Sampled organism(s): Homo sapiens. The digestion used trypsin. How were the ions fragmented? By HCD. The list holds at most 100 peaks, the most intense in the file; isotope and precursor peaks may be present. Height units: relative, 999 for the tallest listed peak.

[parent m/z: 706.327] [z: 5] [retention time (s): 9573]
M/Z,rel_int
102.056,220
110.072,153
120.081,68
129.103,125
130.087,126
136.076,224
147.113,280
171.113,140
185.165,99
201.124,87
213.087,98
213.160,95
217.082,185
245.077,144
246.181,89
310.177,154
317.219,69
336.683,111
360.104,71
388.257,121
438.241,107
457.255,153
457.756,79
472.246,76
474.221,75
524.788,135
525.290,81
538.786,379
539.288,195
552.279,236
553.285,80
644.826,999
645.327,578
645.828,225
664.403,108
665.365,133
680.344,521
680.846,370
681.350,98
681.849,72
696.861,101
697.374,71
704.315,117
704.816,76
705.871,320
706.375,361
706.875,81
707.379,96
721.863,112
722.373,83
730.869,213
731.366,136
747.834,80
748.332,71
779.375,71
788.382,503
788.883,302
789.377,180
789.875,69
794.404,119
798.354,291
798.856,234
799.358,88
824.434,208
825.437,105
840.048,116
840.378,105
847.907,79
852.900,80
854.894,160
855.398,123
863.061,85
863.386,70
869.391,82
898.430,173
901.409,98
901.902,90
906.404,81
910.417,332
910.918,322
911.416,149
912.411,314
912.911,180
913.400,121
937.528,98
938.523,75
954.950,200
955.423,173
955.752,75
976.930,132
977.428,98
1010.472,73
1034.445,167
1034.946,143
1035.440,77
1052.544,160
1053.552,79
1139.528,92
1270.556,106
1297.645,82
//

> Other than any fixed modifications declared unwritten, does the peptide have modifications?
No reportable modification.

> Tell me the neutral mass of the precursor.
Neutral mass: 3526.599 Da; formula: (m/z − 1.00728) × 5.

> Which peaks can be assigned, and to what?
147.113: y1+, 310.177: y2+, 552.279: y5+, 665.365: y6+, 794.404: y7+, 1010.472: y9+, 1139.528: y10+, 1270.556: y11+, 704.315: y12++, 747.834: y13++, 798.354: y14++, 854.894: y15++, 912.411: y16++, 976.930: y17++, 1034.445: y18++, 336.683: b5++, 457.255: b7++, 538.786: b8++, 644.826: b10++, 680.344: b11++, 730.869: b12++, 788.382: b13++, 852.900: b14++, 910.417: b15++, 840.048: b21+++, 129.103: y1-H2O+, 130.087: y1-NH3+, 721.863: b12-H2O++, 779.375: b13-H2O++, 901.409: b15-H2O++, 213.087: PD internal, 217.082: TD internal, 245.077: DE internal, 360.104: DED internal, 525.290: RRPD internal, 102.056: imm E, 110.072: imm H, 120.081: imm F, 136.076: imm Y, 457.756: b7++ iso1, 539.288: b8++ iso1, 553.285: y5+ iso1, 645.327: b10++ iso1, 645.828: b10++ iso2, 680.846: b11++ iso1, 681.350: b11++ iso2, 681.849: b11++ iso3, 704.816: y12++ iso1, 731.366: b12++ iso1, 748.332: y13++ iso1, 788.883: b13++ iso1, 798.856: y14++ iso1, 799.358: y14++ iso2, 840.378: b21+++ iso1, 855.398: y15++ iso1, 910.918: b15++ iso1, 911.416: b15++ iso2, 912.911: y16++ iso1, 977.428: y17++ iso1, 1034.946: y18++ iso1, 1035.440: y18++ iso2

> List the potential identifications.
FRRPDIQYPDATDEDITSHMESEELNGAYK, 99%

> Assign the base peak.
m/z 644.826 represents b10++, namely the first 10 residues (FRRPDIQYPD), charge 2+.

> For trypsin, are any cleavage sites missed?
Missed sites: 1, after R2.